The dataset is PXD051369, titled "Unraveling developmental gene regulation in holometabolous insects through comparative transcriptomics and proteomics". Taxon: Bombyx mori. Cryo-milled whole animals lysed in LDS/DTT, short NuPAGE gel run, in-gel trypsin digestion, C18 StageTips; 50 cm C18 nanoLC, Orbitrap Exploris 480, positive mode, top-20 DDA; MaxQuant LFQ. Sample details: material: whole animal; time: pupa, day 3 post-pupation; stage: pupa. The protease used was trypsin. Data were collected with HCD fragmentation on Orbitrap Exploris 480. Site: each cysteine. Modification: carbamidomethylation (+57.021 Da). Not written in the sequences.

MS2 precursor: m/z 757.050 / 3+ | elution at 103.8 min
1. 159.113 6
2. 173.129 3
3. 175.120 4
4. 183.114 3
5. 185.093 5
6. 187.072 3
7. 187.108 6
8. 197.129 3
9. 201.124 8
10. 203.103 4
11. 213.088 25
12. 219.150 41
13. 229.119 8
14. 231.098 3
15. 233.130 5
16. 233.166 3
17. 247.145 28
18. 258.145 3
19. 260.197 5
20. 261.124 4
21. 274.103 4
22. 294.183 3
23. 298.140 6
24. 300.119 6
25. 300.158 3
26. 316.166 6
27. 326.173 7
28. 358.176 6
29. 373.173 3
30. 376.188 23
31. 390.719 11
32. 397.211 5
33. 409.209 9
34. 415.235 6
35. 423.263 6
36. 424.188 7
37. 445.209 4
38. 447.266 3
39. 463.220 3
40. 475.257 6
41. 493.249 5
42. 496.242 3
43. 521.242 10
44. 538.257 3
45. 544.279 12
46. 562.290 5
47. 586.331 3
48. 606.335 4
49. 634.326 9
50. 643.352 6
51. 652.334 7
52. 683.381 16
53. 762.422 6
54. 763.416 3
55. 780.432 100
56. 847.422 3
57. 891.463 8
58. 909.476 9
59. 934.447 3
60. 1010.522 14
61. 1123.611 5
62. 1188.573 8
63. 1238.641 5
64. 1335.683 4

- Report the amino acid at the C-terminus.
  Lysine, i.e. K.

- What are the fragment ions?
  {"780.432": "y6", "219.150": "a2", "247.145": "b2", "213.088": "internal-PD", "376.188": "b3", "683.381": "y5", "1010.522": "y8", "544.279": "b5-H2O", "390.719": "y6^2", "521.242": "internal-PPYY", "909.476": "y7", "634.326": "internal-PPYYL", "229.119": "internal-VE", "891.463": "y7-H2O", "201.124": "internal-VE-CO", "424.188": "internal-PYY", "326.173": "internal-PDL", "187.108": "internal-VS", "475.257": "b4", "159.113": "internal-VS-CO", "300.119": "internal-DSP", "423.263": "y3", "643.352": "b6-H2O", "358.176": "b3-H2O", "562.290": "b5", "1123.611": "y9", "260.197": "y2", "185.093": "internal-SP", "233.130": "internal-PY-CO", "1238.641": "y10", "261.124": "internal-PY", "1335.683": "y11", "274.103": "internal-ADS", "203.103": "internal-TE-CO", "373.173": "internal-SVAD", "231.098": "internal-TE", "187.072": "internal-AD", "258.145": "internal-SVA", "847.422": "b8", "586.331": "y4", "934.447": "b9"}

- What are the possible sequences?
  FVEVSVADSPDLTEPPYYLK
Est. probability: 99%
Alternative assignments: nothing close

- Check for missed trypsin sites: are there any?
  No missed cleavages.

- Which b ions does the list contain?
  b2, b3, b4, b5, b8 and b9.

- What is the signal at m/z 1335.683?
  m/z 1335.683 = y11; the last 11 residues (PDLTEPPYYLK), charge 1+.

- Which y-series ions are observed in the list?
  y2, y3, y4, y5, y6, y7, y8, y9, y10 and y11.